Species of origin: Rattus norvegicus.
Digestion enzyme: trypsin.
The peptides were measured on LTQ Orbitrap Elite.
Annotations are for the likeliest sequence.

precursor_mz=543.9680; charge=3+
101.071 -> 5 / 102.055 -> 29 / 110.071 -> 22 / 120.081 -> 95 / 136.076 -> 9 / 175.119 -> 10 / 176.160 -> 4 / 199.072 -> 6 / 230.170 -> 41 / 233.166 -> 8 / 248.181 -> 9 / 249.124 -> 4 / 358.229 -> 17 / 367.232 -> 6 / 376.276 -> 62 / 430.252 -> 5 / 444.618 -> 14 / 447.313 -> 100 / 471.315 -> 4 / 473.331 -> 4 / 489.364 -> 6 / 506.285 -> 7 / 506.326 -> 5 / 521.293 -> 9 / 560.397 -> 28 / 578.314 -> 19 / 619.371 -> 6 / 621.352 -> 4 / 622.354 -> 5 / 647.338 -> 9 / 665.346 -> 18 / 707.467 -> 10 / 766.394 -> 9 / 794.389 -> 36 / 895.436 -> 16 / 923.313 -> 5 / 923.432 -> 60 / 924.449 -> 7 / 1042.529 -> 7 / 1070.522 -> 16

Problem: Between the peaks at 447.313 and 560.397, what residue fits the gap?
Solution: The residue mass of leucine or isoleucine (L/I) is 113.084, which matches the gap of 113.084.

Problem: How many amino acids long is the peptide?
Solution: Number of residues: 10.

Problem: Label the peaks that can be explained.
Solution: y1 +K(tmt) (376.276), y2 +A (447.313), y3 +L (560.397), y4 +F (707.467), b1 +(tmt)-Q (358.229), b2 +Y (521.293), b3 +G (578.314), b4 +S (665.346), b5 +E (794.389), b6 +E (923.432), b4-H2O (647.338), a5 (766.394), a6 (895.436), Imm-Q (101.071), Imm-E (102.055), Imm-F (120.081), Imm-Y (136.076), intact tag (230.170)

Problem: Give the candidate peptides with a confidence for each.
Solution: (tmt)-QYGSEEFLAK(tmt) (prob. 99%)

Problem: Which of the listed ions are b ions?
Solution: b1, b2, b3, b4, b5 and b6.

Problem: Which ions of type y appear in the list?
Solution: y1, y2, y3 and y4.

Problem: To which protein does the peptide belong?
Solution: T-complex protein 1 subunit theta (Cct8, D4ACB8), residues 172 to 181.